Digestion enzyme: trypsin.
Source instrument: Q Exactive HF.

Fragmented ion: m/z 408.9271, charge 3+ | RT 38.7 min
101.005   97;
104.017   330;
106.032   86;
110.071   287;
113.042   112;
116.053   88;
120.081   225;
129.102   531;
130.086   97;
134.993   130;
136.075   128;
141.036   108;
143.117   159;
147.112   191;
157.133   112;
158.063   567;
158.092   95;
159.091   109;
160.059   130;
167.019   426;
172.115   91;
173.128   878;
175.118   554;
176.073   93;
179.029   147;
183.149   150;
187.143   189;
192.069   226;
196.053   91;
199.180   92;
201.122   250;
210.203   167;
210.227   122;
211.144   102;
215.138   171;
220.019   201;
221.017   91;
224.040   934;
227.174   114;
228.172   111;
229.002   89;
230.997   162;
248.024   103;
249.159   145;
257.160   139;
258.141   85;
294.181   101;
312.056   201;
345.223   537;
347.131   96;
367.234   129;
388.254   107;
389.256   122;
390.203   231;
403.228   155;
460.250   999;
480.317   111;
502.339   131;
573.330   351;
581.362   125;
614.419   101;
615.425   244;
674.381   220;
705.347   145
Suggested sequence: VKLPLTIDAVR, 99%
Modifications: none; Chemical formula: C56H101N15O15; Monoisotopic mass: 1223.7602 Da; Share of listed intensity explained: 23%; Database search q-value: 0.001; Measured neutral mass: 1223.759 Da
Fragment matches:
101.005   97 none;
104.017   330 none;
106.032   86 none;
110.071   287 none;
113.042   112 none;
116.053   88 none;
120.081   225 none;
129.102   531 none;
130.086   97 none;
134.993   130 none;
136.075   128 none;
141.036   108 none;
143.117   159 none;
147.112   191 none;
157.133   112 none;
158.063   567 none;
158.092   95 y1-NH3;
159.091   109 none;
160.059   130 none;
167.019   426 none;
172.115   91 none;
173.128   878 none;
175.118   554 y1;
176.073   93 none;
179.029   147 none;
183.149   150 none;
187.143   189 none;
192.069   226 none;
196.053   91 none;
199.180   92 none;
201.122   250 none;
210.203   167 none;
210.227   122 none;
211.144   102 b2-NH3;
215.138   171 none;
220.019   201 none;
221.017   91 none;
224.040   934 none;
227.174   114 none;
228.172   111 b2;
229.002   89 none;
230.997   162 none;
248.024   103 none;
249.159   145 none;
257.160   139 y2-NH3;
258.141   85 none;
294.181   101 none;
312.056   201 none;
345.223   537 y3;
347.131   96 none;
367.234   129 none;
388.254   107 none;
389.256   122 none;
390.203   231 none;
403.228   155 none;
460.250   999 y4;
480.317   111 none;
502.339   131 none;
573.330   351 y5;
581.362   125 none;
614.419   101 none;
615.425   244 none;
674.381   220 y6;
705.347   145 none